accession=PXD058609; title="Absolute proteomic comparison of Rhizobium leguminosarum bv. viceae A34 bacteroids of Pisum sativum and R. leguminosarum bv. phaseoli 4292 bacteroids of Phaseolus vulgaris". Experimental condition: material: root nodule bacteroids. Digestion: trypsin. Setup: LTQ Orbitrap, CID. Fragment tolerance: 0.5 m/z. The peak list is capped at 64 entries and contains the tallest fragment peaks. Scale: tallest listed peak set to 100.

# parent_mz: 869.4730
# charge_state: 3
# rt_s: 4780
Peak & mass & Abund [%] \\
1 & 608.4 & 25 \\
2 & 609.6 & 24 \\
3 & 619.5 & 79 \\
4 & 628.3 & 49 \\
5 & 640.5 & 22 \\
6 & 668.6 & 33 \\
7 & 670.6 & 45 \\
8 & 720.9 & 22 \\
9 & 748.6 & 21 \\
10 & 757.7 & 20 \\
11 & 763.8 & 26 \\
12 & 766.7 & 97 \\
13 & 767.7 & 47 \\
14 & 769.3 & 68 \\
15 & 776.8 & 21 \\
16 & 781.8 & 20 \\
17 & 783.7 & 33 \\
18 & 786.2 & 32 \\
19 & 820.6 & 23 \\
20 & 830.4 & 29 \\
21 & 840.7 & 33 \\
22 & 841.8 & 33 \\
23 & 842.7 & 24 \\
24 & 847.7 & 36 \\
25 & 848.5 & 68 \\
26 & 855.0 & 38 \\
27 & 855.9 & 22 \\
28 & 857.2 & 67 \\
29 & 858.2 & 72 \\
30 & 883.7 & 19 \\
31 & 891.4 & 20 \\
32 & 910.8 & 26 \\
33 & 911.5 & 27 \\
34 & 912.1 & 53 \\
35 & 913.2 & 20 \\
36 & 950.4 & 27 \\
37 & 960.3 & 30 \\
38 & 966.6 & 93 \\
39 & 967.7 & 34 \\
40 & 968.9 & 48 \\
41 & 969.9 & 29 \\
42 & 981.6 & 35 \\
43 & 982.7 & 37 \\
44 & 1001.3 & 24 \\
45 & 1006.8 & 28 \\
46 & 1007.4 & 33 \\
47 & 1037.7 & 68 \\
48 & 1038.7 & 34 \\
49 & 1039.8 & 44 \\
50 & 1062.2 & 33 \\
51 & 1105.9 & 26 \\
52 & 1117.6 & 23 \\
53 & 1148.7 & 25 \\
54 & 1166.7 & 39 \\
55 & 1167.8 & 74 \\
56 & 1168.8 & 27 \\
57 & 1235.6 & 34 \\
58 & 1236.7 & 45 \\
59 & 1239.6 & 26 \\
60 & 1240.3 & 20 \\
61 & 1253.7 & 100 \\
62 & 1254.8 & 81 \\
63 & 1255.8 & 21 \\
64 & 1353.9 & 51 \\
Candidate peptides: {"ATEIRVPTLGESVSEATVGTWFKK": "99%"}
Theoretical neutral mass: 2605.3752 Da; Mass error: +8.4 ppm; Protein: Dihydrolipoyllysine-residue succinyltransferase component of 2-oxoglutarate dehydrogenase complex (odhB, A0A8G2MTV7); Taxon: Rhizobium leguminosarum
Ion assignments: 608.4 = y4, 628.3 = b12(2+), 670.6 = b6, 748.6 = y6-H2O, 766.7 = y6, 767.7 = y6 M+1, 960.3 = y18-H2O(2+), 966.6 = y8, 967.7 = y8 M+1, 968.9 = y18(2+), 981.6 = b9, 1037.7 = y9, 1148.7 = y10-H2O, 1166.7 = y10, 1167.8 = b11, 1168.8 = b11 M+1, 1253.7 = y11, 1353.9 = b13